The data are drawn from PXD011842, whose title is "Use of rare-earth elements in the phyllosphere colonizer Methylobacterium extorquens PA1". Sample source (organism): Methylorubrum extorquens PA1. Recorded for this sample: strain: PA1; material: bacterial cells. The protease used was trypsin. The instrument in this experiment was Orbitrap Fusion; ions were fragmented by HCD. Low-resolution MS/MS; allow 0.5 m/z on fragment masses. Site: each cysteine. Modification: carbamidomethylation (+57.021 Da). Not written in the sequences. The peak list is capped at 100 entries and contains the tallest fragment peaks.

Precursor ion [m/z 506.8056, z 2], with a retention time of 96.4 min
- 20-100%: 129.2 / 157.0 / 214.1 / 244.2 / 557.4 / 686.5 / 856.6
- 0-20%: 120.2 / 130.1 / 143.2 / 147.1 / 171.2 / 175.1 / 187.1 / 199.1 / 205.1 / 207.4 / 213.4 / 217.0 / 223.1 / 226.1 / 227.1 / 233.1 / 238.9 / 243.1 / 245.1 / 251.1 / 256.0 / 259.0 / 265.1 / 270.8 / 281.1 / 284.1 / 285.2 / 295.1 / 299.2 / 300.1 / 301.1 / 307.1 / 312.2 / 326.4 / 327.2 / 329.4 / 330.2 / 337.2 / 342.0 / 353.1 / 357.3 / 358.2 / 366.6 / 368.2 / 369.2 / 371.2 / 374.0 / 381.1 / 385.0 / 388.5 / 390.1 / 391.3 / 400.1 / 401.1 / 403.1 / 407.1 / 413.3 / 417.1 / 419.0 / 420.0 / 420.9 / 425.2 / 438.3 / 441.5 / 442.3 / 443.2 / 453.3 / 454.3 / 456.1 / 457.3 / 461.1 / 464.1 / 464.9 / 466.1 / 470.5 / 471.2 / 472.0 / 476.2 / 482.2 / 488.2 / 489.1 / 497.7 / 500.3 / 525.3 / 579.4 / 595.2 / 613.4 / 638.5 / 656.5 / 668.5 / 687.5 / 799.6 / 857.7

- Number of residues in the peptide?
  A total of 9 residues.

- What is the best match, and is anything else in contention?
  - (carb)-LGIESIIPK 90%

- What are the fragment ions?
  129.2 [a1], 147.1 [y1], 157.0 [b1], 214.1 [b2], 226.1 [y2-H2O], 244.2 [y2], 299.2 [a3], 327.2 [b3], 357.3 [y3], 358.2 [y3+i], 438.3 [b4-H2O], 453.3 [y4-NH3], 470.5 [y4], 525.3 [b5-H2O], 557.4 [y5], 638.5 [b6-H2O], 686.5 [y6], 687.5 [y6+i], 856.6 [y8], 857.7 [y8+i]

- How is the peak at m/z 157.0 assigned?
  The peak at m/z 157.0 comes from b1, that is, the first residue (L), charge 1+.